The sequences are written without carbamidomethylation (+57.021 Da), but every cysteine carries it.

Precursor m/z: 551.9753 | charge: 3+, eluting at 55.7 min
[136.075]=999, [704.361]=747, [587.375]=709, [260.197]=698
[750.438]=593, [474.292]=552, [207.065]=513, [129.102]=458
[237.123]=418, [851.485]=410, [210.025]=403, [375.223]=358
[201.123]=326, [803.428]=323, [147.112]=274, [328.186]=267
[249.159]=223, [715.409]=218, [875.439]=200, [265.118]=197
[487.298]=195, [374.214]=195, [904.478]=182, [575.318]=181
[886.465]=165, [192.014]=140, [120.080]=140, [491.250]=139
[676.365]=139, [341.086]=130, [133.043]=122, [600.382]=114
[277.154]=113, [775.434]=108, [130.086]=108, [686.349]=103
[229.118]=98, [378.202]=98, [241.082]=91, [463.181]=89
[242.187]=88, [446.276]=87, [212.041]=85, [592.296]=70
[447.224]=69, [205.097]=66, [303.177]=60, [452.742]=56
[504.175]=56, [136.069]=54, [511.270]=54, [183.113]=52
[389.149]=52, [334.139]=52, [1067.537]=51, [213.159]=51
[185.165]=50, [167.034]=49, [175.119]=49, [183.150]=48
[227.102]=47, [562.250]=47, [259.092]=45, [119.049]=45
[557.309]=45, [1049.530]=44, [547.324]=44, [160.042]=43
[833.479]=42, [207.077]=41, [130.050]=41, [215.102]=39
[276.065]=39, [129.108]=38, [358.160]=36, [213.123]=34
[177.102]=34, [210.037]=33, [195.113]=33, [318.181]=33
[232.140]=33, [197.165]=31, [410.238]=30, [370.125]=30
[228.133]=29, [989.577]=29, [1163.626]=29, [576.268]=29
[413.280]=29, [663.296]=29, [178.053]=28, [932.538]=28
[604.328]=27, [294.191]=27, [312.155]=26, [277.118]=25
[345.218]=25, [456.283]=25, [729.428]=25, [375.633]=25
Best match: KLGFEEVTYIVDLK (very strong, 99%)
Mods: none | Formula: C78H124N16O23 | Calculated mass: 1652.9025 Da | Error: +0.9 ppm | Bonds covered: 11 of 13 | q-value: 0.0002 | Observed mass: 1652.904 Da | Order not shown by the fragments: K1-L2, G3-F4
Peak assignments:
- imm(F), 120.08
- y1-H2O, 129.10
- y1-NH3, 130.09
- imm(Y), 136.08
- y1, 147.11
- int GF-CO, 177.10
- int VT-H2O, 183.11
- int IV-CO, 185.17
- int VT, 201.12
- int GF, 205.10
- int IV, 213.16
- int VD, 215.10
- int TY-CO, 237.12
- int EE-H2O, 241.08
- b2, 242.19
- int YI-CO, 249.16
- int EE, 259.09
- y2, 260.20
- int TY, 265.12
- int FE, 277.12
- int YI, 277.15
- y5^2, 294.19
- int LGF, 318.18
- int IVD, 328.19
- int GFE, 334.14
- int EEV, 358.16
- y3, 375.22
- int TYI, 378.20
- b4, 446.28
- int LGFE, 447.22
- b8^2, 452.74
- y4-H2O, 456.28
- int GFEE, 463.18
- y4, 474.29
- int YIVD, 491.25
- a5, 547.32
- b5-H2O, 557.31
- b5, 575.32
- y5, 587.38
- a6, 676.37
- b6-H2O, 686.35
- b6, 704.36
- y6, 750.44
- a7, 775.43
- b7, 803.43
- y7-H2O, 833.48
- y7, 851.49
- b8-H2O, 886.47
- b8, 904.48
- y8-H2O, 932.54
- b9-H2O, 1049.53
- b9, 1067.54
Probably co-isolated: DLCDLIAAGR (2+), giving y1 175.12, b2 229.12, y2 232.14, y3 303.18, y4 374.21, b3 389.15, y5 487.30, b4 504.18, y6 600.38, y7 715.41, y8 875.44

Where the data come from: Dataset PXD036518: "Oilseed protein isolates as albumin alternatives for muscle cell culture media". Sample details: organism: Brassica napus; material: rapeseed protein isolate; extract: alkaline extraction, acid precipitation, soluble at pH 7.2, ultrafiltration 3 kDa. Cleaved with trypsin. Tandem mass spectra were obtained on Orbitrap Exploris 480 by means of HCD fragmentation.